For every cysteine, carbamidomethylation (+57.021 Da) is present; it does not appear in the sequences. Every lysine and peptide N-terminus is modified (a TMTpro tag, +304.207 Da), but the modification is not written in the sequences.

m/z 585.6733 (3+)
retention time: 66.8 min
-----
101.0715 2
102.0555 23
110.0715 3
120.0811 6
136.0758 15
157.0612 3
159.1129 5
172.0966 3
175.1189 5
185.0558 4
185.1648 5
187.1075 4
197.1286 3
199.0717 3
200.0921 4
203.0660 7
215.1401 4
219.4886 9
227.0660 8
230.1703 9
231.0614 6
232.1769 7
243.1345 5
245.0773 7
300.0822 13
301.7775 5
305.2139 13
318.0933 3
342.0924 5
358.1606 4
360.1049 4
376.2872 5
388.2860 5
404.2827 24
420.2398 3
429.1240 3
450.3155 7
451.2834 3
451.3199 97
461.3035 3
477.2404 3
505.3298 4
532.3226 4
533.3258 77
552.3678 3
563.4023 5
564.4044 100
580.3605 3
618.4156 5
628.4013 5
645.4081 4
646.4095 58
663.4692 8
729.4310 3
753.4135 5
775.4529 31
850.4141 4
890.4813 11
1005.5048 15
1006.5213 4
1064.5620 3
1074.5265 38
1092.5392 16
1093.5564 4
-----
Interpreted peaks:
mz,ion
451.32,y1
564.40,y2
663.47,y3
404.28,b1
533.33,b2
646.41,b3
775.45,b4
890.48,b5
1005.50,b6
1092.54,b7
628.40,b3-H2O
1074.53,b7-H2O
376.29,a1
505.33,a2
618.42,a3
159.11,internal SV-CO
185.06,internal DS-H2O
187.11,internal SV
203.07,internal DS
215.14,internal EI-CO
227.07,internal ED-H2O
231.06,internal DD
243.13,internal EI
245.08,internal ED
300.08,internal DDS-H2O
318.09,internal DDS
342.09,internal EDD-H2O
358.16,internal IED
360.10,internal EDD
102.06,immonium E
305.21,intact tag
Possible peptides:
* VEIEDDSVLK (99%)
PTMs: only the fixed ones; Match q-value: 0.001; Residues whose order the peaks leave open: none

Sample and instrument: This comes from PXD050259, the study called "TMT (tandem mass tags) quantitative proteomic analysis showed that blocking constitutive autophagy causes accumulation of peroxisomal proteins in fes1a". The sample originates from Arabidopsis thaliana. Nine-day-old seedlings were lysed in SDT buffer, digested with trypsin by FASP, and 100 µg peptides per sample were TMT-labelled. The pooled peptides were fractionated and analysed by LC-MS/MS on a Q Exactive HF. Sample details: material: seedlings; medium: MS solid medium. Proteins were digested with trypsin. Fragment spectra were generated by HCD and measured on Q Exactive HF.